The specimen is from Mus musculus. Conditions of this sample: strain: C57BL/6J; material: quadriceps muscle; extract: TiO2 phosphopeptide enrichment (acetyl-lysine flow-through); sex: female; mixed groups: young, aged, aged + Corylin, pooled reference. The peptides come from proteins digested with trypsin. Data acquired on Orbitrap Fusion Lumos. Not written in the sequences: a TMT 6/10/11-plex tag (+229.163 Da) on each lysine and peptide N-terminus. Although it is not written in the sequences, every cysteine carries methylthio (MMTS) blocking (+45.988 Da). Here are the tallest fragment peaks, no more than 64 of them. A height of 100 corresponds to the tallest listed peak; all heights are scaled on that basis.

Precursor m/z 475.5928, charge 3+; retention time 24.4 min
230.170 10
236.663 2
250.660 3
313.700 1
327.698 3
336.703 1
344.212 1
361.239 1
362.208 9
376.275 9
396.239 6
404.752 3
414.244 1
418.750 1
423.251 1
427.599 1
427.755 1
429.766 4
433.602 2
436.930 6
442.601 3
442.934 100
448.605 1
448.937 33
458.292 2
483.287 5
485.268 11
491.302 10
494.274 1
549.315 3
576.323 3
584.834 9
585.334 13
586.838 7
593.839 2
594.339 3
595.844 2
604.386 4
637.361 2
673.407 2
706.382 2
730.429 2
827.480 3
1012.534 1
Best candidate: NRPGS[Phospho]LDK
Confidence: confident, 99%
PTMs: phosphorylation on S5; Theoretical neutral mass: 1423.7590 Da; Share of listed intensity explained: 57%; Bonds covered: 6 of 7; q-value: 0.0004
Peak assignments: 230.17 intact tag, 250.66 b2++, 327.70 b4++, 344.21 b1+, 362.21 b5-H3PO4++, 376.28 y1+, 414.24 y6-H3PO4++, 418.75 b6-H3PO4++, 442.93 p-H3PO4+++, 483.29 b2-NH3+, 491.30 y2+, 604.39 y3+, 637.36 b4-NH3+, 673.41 y4-H3PO4+, 730.43 y5-H3PO4+, 827.48 y6-H3PO4+